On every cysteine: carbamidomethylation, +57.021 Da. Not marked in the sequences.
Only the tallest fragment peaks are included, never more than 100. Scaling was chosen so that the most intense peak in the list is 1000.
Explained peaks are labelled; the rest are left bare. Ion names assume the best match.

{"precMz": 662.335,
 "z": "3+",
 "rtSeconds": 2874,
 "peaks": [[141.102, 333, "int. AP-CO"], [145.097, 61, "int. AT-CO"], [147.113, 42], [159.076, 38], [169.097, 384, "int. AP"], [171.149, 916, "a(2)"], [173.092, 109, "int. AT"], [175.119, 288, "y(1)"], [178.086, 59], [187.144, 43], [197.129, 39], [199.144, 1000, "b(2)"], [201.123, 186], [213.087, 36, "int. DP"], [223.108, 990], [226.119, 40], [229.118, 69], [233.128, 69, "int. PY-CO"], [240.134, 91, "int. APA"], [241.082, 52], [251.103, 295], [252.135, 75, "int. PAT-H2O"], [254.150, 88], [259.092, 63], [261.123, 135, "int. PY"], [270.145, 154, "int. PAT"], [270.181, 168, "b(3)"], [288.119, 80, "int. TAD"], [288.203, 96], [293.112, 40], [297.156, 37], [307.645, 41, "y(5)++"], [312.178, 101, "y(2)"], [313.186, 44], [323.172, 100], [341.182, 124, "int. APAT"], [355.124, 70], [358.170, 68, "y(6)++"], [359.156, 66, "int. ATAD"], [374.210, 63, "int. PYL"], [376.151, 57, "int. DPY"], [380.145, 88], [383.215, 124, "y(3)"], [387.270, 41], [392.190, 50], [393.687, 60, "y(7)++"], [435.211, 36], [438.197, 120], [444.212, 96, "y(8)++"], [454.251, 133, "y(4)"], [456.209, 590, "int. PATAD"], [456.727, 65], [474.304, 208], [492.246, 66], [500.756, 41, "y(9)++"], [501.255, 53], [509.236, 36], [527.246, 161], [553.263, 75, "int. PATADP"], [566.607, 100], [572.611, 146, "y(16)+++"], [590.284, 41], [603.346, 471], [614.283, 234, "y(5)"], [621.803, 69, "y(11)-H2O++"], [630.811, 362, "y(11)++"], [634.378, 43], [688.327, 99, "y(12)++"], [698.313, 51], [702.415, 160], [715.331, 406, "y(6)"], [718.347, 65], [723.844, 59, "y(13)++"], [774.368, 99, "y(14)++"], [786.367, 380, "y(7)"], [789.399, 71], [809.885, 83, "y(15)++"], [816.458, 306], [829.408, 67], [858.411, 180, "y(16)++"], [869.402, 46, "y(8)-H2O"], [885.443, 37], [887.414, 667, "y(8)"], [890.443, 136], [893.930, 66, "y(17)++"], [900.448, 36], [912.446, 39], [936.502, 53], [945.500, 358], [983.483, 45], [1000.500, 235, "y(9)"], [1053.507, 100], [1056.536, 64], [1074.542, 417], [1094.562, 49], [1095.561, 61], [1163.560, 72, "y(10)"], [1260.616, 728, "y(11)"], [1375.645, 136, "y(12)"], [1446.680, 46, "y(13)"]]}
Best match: VVAPATADPYLTATCAAHR (almost certain)
Elemental formula: C86H137N25O27S | Bonds covered: 17 of 18 | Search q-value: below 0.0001 | Protein match: Conserved domain protein (MXAN_7029, Q1CWT1) | Position in protein: 66-84 | Species: Myxococcus xanthus | Neutral mass: 1983.983 Da | Stretches of unproven order: none
Looks chimeric with: SYEENVESVIR, 2+, precursor 662.82. Ions: 251.103 b(2); 288.203 y(2); 380.145 b(3); 387.270 y(3); 474.304 y(4); 603.346 y(5); 702.415 y(6); 816.458 y(7); 945.500 y(8); 1074.542 y(9)

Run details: Sample: Myxococcus xanthus DK 1622. The sample: strain: DK1622 derivative. Proteolysis was carried out with trypsin. Instrument: Q Exactive.